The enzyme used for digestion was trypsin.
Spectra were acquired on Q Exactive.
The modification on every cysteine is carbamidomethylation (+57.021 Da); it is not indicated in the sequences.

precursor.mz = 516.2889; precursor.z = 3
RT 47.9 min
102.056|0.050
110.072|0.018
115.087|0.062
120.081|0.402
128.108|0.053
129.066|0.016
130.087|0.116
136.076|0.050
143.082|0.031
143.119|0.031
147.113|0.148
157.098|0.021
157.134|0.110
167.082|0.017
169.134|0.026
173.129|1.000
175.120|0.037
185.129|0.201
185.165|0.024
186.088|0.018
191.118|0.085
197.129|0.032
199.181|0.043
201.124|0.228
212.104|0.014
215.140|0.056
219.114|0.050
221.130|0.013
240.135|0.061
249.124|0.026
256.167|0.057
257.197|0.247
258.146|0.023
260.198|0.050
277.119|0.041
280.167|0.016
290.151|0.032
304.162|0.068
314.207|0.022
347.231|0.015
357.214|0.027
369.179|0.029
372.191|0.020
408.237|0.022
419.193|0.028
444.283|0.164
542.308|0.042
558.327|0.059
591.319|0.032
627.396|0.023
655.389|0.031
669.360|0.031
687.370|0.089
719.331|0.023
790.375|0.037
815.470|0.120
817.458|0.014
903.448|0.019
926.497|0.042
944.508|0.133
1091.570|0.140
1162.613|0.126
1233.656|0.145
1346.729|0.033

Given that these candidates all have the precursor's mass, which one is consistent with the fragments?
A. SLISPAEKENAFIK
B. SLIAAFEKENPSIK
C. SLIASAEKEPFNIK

Answer: B

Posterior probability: 99%
Ions assigned:
- immonium E, 102.056
- int AA-CO, 115.087
- immonium F, 120.081
- y1-NH3, 130.087
- int AA, 143.082
- y1, 147.113
- int IA-CO, 157.134
- a2, 173.129
- int IA, 185.129
- int AF-CO, 191.118
- b2, 201.124
- int NP, 212.104
- int AF, 219.114
- int EK-H2O, 240.135
- int FE-CO, 249.124
- int IAA, 256.167
- int EK, 258.146
- y2, 260.198
- int FE, 277.119
- int AAF, 290.151
- b3, 314.207
- y3, 347.231
- int KEN, 372.191
- y7++, 408.237
- int AAFE, 419.193
- y4, 444.283
- y5, 558.327
- y6-H2O, 669.360
- y6, 687.370
- y7, 815.470
- y8-H2O, 926.497
- y8, 944.508
- y9, 1091.570
- y10, 1162.613
- y11, 1233.656
- y12, 1346.729